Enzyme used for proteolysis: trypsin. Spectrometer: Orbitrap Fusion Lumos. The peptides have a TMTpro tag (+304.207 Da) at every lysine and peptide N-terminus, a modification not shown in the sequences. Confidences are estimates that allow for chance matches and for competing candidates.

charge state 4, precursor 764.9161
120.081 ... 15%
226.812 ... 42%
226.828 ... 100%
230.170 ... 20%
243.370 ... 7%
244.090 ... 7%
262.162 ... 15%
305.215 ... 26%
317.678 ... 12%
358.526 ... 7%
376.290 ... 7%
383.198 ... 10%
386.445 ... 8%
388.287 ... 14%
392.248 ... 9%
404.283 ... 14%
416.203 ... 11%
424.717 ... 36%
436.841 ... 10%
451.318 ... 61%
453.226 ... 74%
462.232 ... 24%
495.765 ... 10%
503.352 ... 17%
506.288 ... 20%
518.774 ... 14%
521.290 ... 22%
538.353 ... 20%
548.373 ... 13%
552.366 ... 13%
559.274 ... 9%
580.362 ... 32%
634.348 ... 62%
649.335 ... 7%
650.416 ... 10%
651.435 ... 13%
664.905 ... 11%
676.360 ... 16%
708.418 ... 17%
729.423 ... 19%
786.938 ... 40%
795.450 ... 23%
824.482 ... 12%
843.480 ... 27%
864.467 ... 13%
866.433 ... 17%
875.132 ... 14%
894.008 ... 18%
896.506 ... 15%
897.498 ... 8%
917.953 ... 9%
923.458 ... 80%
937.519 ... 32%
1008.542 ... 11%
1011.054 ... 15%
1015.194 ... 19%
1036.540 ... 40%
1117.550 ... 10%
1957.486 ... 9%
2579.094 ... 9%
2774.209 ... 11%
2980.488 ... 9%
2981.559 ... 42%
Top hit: SNQMTGLFSTIDEKTSQEK - 0.99
Molecular formula: C113[13C]21H221N27[15N]6O44S
Error: +1.2 ppm
Matched intensity: 44%
Backbone bonds with an ion: 17 of 18
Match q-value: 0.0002
Observed mass: 3055.635 Da
Order not fixed by the main ion series: M4-T5
Peaks accounted for: 120.081 -> F immonium, 305.215 -> whole tag, 392.248 -> b1, 451.318 -> y1, 506.288 -> b2, 580.362 -> y2, 634.348 -> b3, 664.905 -> y6²⁺, 708.418 -> y3, 729.423 -> y7²⁺, 786.938 -> y8²⁺, 795.450 -> y4, 843.480 -> y9²⁺, 866.433 -> b5, 894.008 -> y10²⁺, 896.506 -> y5, 923.458 -> b6, 937.519 -> y11²⁺, 1008.542 -> a7, 1011.054 -> y12²⁺, 1036.540 -> b7